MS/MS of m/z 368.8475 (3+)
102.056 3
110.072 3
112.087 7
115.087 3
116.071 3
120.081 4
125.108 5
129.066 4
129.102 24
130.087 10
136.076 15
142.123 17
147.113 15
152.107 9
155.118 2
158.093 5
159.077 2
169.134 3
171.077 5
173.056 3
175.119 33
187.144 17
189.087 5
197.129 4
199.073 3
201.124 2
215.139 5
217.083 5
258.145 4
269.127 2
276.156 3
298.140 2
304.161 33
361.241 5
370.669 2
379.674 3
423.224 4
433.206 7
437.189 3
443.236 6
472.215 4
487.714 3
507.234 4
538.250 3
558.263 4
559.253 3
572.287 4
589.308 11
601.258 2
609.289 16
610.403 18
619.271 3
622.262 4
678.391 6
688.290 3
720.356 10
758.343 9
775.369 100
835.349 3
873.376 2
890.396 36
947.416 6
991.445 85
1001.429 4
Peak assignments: y1 +R at 175.119, y2 +E at 304.161, y3 +E at 433.206, y4 +R at 589.308, y6 +GE at 775.369, y7 +D at 890.396, y8 +T at 991.445, b2 +LT at 215.139, y1-NH3 at 158.093, y6-NH3 at 758.343, y6-NH3++ at 379.674, y7-NH3 at 873.376, y7-NH3++ at 437.189, y8-NH3++ at 487.714, b2-H2O at 197.129, a2 at 187.144, int(DG) at 173.056, int(TD-CO) at 189.087, int(TD-H2O) at 199.073, int(TD) at 217.083, int(GERE) at 472.215, imm. E at 102.056, imm. R-NH3 at 112.087
Candidate: LTDGEREER
Chance of being right: 0.99
Lower-ranked matches: none
Mods: none
Elemental formula: C43H73N15O19
Precursor mass error: -0.0 ppm
Matched intensity: 61%
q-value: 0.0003
Protein's organism: Bacillus subtilis
Residues whose order the peaks leave open: G4-E5

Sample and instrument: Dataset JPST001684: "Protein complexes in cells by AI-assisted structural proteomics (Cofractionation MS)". The sample comes from Bacillus subtilis subsp. subtilis str. 168. Sample details: strain: 168. Protein digestion was performed with trypsin. MS instrument: Q Exactive.